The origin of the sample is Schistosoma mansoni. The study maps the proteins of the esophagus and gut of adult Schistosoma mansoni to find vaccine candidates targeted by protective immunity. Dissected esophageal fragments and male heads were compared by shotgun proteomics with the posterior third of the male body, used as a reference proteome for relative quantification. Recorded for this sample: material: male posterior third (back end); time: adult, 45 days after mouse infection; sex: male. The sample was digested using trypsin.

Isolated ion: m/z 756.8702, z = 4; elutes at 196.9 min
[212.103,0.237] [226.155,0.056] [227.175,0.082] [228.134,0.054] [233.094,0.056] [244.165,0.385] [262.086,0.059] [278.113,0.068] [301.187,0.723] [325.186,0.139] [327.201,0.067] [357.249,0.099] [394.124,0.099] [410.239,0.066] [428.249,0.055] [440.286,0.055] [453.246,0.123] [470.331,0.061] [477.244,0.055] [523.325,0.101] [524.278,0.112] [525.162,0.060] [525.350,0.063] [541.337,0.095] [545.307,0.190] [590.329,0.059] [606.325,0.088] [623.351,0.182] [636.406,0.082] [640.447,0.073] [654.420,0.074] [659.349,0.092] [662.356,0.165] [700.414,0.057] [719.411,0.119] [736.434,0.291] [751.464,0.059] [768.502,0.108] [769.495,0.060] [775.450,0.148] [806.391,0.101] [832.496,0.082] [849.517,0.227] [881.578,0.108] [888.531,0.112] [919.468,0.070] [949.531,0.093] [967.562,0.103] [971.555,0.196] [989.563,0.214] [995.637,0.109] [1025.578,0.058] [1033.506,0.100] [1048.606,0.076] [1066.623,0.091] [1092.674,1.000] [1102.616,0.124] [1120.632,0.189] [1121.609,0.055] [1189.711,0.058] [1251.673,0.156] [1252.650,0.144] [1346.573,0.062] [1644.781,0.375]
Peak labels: y3 (301.187), y5 (545.307), y6 (659.349), y7 (806.391), y8 (919.468), y9 (1033.506), b6 (662.356), b7 (775.450), b8 (888.531), b9 (989.563), b10 (1120.632), b11 (1251.673), b14 (1644.781), b9-H2O (971.555), b10-H2O (1102.616), int. YDD (394.124), int. PEHI (477.244), int. MYDD (525.162), int. PEHII (590.329)
Potential peptides:
  GIKPEHIITMMYDDIAYNLM[+15.9949]NPFPGK, probability 98%
PTMs: oxidation on M20
Theoretical neutral mass: 3023.4595 Da
Error: -2.6 ppm
Share of listed intensity explained: 37%
Cleavages seen: 13 of 25
Order taken from the database: G1-H6, Y12-D14, I15-Y17, P22-F23, P24-K26